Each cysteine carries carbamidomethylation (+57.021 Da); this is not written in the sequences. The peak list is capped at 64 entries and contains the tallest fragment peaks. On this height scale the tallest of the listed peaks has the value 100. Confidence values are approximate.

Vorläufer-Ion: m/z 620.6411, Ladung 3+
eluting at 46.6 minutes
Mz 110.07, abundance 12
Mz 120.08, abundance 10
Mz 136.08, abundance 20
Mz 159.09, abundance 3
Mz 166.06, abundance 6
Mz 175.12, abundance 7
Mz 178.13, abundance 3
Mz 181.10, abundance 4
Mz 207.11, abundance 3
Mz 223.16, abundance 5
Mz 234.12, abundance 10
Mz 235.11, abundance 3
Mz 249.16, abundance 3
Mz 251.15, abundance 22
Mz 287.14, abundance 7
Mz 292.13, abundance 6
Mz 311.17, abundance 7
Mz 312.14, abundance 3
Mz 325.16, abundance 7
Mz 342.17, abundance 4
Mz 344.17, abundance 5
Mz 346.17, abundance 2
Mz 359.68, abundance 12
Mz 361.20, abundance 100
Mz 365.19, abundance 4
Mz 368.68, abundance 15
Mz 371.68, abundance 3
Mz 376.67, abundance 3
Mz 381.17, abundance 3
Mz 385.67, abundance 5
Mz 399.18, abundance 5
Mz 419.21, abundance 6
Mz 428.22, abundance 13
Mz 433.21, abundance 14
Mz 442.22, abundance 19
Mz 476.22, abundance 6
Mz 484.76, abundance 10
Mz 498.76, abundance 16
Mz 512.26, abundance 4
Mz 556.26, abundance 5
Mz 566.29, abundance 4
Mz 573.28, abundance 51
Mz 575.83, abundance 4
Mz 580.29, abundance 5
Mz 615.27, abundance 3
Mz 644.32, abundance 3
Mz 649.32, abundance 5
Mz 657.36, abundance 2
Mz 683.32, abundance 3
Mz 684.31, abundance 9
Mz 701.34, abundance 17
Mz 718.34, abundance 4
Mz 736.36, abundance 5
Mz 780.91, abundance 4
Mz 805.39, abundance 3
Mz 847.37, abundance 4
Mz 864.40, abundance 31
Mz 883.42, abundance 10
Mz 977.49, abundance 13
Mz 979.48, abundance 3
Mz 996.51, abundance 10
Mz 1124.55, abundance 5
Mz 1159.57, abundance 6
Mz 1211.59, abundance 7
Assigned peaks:
- y1, 175.12
- y2, 361.20
- y3, 476.22
- y4, 573.28
- y4++, 287.14
- y5, 701.34
- y6, 864.40
- y7, 977.49
- y8, 1124.55
- y9, 1211.59
- y12++, 805.39
- b2, 251.15
- b3, 365.19
- b4, 512.26
- b5, 649.32
- b5++, 325.16
- b6, 736.36
- b6++, 368.68
- b7, 883.42
- b7++, 442.22
- b8, 996.51
- b8++, 498.76
- b9, 1159.57
- b9++, 580.29
- b10++, 644.32
- y2-NH3, 344.17
- y4-NH3, 556.26
- y5-H2O, 683.32
- y5-NH3, 684.31
- y5-H2O++, 342.17
- y6-NH3, 847.37
- b6-H2O, 718.34
- b6-H2O++, 359.68
- b7-H2O++, 433.21
- b8-NH3, 979.48
- a2, 223.16
- SF-CO internal, 207.11
- SF internal, 235.11
- YQ internal, 292.13
- HNF internal, 399.18
- Imm-H, 110.07
- Imm-F, 120.08
- Imm-Y, 136.08
- Imm-W, 159.09
Sequence: LHNFHSFLYQPDWR - 99%
Mods: none | Source protein: Squalene synthase (FDFT1, P37268) | Protein positions: 97-110 | Residues the ladder does not order: L1-H2

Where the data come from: The specimen is from Homo sapiens. Note that fragmentation was by HCD.